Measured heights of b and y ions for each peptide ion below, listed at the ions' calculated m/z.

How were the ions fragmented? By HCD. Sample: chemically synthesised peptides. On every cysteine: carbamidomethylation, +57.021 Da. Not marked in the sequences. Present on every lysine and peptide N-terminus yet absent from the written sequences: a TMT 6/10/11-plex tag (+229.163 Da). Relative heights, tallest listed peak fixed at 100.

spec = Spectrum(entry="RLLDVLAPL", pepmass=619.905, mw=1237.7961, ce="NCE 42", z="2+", mass=[229.155, 300.192, 364.237, 386.271, 413.276, 413.771, 470.313, 499.355, 505.832, 612.439, 727.466, 826.535, 939.619, 1010.656], intensity=[97, 5, 100, 6, 8, 23, 24, 2, 7, 3, 52, 22, 21, 9], label=["y2+", "y3+", "b4++", "b1+", "y4+", "b5++", "b6++", "b2+", "b7++", "b3+", "b4+", "b5+", "b6+", "b7+"])

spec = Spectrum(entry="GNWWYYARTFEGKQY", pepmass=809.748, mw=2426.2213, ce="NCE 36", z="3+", mass=[182.081, 287.192, 310.140, 401.235, 587.314, 629.343, 663.833, 664.862, 667.398, 714.357, 724.419, 746.393, 773.393, 787.891, 827.925, 852.412, 853.462, 920.965, 936.457, 1000.530, 1014.004, 1099.520, 1101.578, 1170.557, 1328.716], intensity=[13, 35, 4, 70, 100, 9, 30, 13, 13, 4, 78, 26, 100, 4, 22, 35, 39, 26, 74, 30, 17, 52, 43, 13, 4], label=["y1+", "b1+", "y2+", "b2+", "b3+", "y8++", "b8++", "y9++", "y3+", "b9++", "y4+", "y10++", "b4+", "b10++", "y11++", "b11++", "y5+", "y12++", "b5+", "y6+", "y13++", "b6+", "y7+", "b7+", "y9+"])

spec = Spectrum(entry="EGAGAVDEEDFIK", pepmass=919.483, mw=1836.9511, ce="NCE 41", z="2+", mass=[359.213, 376.276, 416.234, 487.271, 489.360, 544.293, 615.330, 636.428, 714.398, 751.455, 829.425, 880.498, 958.468, 1009.540, 1087.510, 1124.567, 1202.537, 1223.636, 1349.606, 1351.694, 1462.690, 1479.753], intensity=[59, 100, 43, 38, 27, 59, 68, 46, 21, 11, 50, 6, 11, 8, 7, 5, 34, 2, 5, 2, 2, 2], label=["b1+", "y1+", "b2+", "b3+", "y2+", "b4+", "b5+", "y3+", "b6+", "y4+", "b7+", "y5+", "b8+", "y6+", "b9+", "y7+", "b10+", "y8+", "b11+", "y10+", "b12+", "y12+"])

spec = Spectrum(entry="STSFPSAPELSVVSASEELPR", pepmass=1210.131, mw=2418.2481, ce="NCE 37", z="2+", mass=[175.119, 272.172, 317.202, 385.256, 418.250, 505.282, 514.298, 643.341, 652.350, 708.372, 730.373, 749.403, 756.899, 792.417, 801.410, 836.435, 884.460, 888.442, 907.472, 987.511, 1086.579, 1133.568, 1173.611, 1246.652, 1286.695, 1333.684, 1415.738, 1432.752, 1512.790, 1531.821, 1583.828, 1670.859, 1767.912], intensity=[10, 22, 25, 25, 31, 100, 19, 3, 90, 1, 6, 6, 1, 1, 7, 28, 1, 15, 38, 12, 5, 7, 13, 4, 11, 3, 2, 2, 28, 2, 4, 2, 17], label=["y1+", "y2+", "b1+", "y3+", "b2+", "b3+", "y4+", "y5+", "b4+", "y13++", "y6+", "b5+", "y14++", "y15++", "y7+", "b6+", "y17++", "y8+", "b7+", "y9+", "y10+", "b9+", "y11+", "b10+", "y12+", "b11+", "y13+", "b12+", "y14+", "b13+", "y15+", "y16+", "y17+"])

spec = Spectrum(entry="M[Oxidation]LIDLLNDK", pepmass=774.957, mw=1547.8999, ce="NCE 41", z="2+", mass=[376.276, 377.206, 490.290, 491.303, 603.374, 605.346, 718.430, 831.514, 944.569, 946.541, 1059.625, 1172.709], intensity=[100, 20, 10, 20, 4, 31, 23, 34, 1, 16, 9, 8], label=["y1+", "b1+", "b2+", "y2+", "b3+", "y3+", "y4+", "y5+", "b6+", "y6+", "y7+", "y8+"])